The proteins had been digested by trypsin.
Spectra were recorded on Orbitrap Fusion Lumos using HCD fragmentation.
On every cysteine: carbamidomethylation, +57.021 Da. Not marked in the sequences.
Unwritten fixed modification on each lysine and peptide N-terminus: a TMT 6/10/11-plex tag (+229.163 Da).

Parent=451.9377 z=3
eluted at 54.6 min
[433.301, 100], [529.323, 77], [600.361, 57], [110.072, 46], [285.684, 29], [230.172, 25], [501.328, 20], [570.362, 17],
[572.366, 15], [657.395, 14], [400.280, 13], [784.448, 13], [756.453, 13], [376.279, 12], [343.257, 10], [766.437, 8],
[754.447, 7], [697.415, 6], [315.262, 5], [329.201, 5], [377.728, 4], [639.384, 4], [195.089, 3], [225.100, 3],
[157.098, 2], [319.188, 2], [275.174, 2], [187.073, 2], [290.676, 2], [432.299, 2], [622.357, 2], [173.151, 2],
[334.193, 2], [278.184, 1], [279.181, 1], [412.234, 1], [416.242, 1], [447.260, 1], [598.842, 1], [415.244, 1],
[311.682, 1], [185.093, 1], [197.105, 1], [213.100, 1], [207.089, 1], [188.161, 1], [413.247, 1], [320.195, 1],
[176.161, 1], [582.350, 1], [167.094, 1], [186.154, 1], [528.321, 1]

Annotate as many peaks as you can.
376.28	y1
433.30	y2
570.36	y3
285.68	y3++
657.40	y4
329.20	y4++
754.45	y5
377.73	y5++
413.25	y6++
343.26	b1
400.28	b2
529.32	b3
600.36	b4
697.42	b5
784.45	b6
639.38	y4-H2O
320.20	y4-H2O++
582.35	b4-H2O
766.44	b6-H2O
315.26	a1
501.33	a3
572.37	a4
756.45	a6
157.10	internal PS-CO
167.09	internal HG-CO
185.09	internal PS
187.07	internal GE
195.09	internal HG
197.11	internal SH-CO
207.09	internal SH-H2O
225.10	internal SH
110.07	imm H
230.17	intact tag

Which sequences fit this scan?
  LGEAPSHGK, probability 99%